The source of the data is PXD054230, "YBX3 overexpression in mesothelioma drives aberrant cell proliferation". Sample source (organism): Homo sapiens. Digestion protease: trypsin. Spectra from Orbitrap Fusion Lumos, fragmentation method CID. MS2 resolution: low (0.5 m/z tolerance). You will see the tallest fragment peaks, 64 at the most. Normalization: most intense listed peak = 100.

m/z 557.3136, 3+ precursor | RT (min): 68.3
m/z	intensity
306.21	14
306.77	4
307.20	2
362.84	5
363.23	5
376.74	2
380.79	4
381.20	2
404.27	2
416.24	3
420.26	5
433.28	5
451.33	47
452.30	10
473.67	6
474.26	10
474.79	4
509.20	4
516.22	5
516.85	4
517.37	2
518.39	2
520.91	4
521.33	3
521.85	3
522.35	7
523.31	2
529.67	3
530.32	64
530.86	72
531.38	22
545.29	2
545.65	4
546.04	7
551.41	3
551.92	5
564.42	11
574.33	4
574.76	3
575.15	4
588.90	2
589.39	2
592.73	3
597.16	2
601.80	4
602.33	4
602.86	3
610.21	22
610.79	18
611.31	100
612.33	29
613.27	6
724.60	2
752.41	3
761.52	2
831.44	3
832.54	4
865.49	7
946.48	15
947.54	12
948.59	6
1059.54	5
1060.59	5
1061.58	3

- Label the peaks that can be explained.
  451.33	y1 +K(tmtpro)
611.31	y2 +C(cam)
306.21	y2 2+
831.44	b6
946.48	b7 +D
1059.54	b8 +I
530.32	b8 2+
610.21	b9 2+ +C(cam)
452.30	y1 isotope
612.33	y2 isotope

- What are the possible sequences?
  (tmtpro)-LGPGMADIC(cam)K(tmtpro) (0.99)

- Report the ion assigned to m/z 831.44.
  At m/z 831.44: b6, corresponding to the first 6 residues (LGPGMA), charge 1+.